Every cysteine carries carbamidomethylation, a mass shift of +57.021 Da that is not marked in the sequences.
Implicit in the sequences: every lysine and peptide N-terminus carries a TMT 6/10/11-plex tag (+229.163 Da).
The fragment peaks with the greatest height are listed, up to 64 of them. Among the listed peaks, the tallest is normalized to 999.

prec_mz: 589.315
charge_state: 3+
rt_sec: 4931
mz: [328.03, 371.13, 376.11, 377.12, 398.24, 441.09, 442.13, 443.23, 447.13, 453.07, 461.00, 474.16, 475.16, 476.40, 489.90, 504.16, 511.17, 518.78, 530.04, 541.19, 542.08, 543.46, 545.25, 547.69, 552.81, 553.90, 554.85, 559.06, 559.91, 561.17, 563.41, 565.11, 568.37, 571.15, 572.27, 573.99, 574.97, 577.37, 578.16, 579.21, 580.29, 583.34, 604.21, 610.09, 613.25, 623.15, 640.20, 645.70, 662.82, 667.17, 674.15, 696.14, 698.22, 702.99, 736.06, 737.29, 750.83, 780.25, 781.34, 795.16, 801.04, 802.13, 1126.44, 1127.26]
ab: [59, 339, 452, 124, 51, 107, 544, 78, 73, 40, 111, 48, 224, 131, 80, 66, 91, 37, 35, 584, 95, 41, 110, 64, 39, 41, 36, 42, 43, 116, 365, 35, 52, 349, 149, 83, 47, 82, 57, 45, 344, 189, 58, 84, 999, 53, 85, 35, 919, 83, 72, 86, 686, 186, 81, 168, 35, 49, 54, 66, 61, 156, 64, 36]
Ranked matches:
1. FGDFVSDEVVAPVR 99%
Modifications: only the fixed ones
Formula: C78[13C]4H125N18[15N]O24
Intensity explained: 54%
Cleavages seen: 7 of 13
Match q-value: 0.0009
Protein match: B-TFIID TATA-box binding protein associated factor 1 (Btaf1, E9QAE3)
Residues: 354-367
Taxon: Mus musculus
Order taken from the database: F1-G2, D3-F4, S6-E8, P12-R14
Explained peaks:
| m/z | ion |
|---|---|
| 371.13 | y3 |
| 442.13 | y4 |
| 443.23 | y4 13C |
| 541.19 | y5 |
| 542.08 | y5 13C |
| 563.41 | b8++ |
| 583.34 | precursor-H2O+++ |
| 604.21 | b9-H2O++ |
| 613.25 | b9++ |
| 640.20 | y6 |
| 662.82 | b10++ |
| 667.17 | y12++ |
| 696.14 | b4 |
| 698.22 | b11++ |
| 795.16 | b5 |
| 1126.44 | b8 |
| 1127.26 | b8 13C |

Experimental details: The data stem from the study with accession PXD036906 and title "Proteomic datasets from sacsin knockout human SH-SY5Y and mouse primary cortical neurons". The biological source of the sample is Mus musculus. Digestion enzyme: trypsin. Spectra were acquired by CID fragmentation. Low-resolution MS/MS; allow 0.5 m/z on fragment masses.